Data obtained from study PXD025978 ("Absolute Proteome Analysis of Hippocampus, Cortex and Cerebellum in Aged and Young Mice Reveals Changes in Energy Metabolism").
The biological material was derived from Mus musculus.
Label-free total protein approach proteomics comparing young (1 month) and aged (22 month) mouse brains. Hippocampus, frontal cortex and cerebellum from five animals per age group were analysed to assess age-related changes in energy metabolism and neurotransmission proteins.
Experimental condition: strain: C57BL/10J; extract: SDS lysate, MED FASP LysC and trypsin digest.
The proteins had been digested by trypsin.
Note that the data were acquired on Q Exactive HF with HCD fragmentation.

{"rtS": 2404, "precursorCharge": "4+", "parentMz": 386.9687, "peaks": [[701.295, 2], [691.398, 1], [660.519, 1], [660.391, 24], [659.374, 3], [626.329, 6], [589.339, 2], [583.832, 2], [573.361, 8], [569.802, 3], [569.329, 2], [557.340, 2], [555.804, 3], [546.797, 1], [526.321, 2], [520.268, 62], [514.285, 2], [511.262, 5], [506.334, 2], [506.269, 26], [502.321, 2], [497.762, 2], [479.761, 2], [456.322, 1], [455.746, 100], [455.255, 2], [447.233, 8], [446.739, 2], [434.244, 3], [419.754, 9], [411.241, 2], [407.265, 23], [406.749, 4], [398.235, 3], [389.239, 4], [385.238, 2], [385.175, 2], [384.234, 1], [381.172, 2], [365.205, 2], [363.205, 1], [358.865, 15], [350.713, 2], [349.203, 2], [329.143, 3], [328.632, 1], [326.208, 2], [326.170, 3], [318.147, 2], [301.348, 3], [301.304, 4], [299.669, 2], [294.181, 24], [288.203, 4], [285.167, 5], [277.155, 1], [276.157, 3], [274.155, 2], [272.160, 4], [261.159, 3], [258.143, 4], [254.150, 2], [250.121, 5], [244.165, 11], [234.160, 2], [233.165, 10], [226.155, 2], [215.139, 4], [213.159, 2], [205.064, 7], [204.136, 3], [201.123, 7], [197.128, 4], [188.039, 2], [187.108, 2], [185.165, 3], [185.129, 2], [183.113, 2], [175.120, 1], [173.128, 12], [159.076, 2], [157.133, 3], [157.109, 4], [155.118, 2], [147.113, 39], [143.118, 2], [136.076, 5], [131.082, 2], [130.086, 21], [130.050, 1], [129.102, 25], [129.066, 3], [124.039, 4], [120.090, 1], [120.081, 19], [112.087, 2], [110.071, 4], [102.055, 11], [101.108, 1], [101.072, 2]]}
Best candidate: RQPIRGSDEVLFK
Probability: 99%
Modified residues: none
Precursor mass error: -0.9 ppm
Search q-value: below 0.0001
Protein match: Rap guanine nucleotide exchange factor 4 (Rapgef4, Q9EQZ6)
Protein's organism: Mus musculus
Measured neutral mass: 1543.846 Da
Order not fixed by the main ion series: R1-Q2, P3-R5, G6-S7
Peak assignments:
147.113: y1
294.181: y2
407.265: y3
204.136: y3++
506.334: y4
285.167: b2
326.208: b5++
398.235: b7++
455.746: b8++
520.268: b9++
569.802: b10++
129.102: y1-H2O
130.086: y1-NH3
277.155: y2-NH3
691.398: b6-NH3
446.739: b8-H2O++
447.233: b8-NH3++
511.262: b9-H2O++
185.165: int. VL-CO
213.159: int. VL
233.165: int. LF-CO
261.159: int. LF
626.329: int. PIRGSD
101.072: imm Q
101.108: imm K
102.055: imm E
112.087: imm R-NH3
120.081: imm F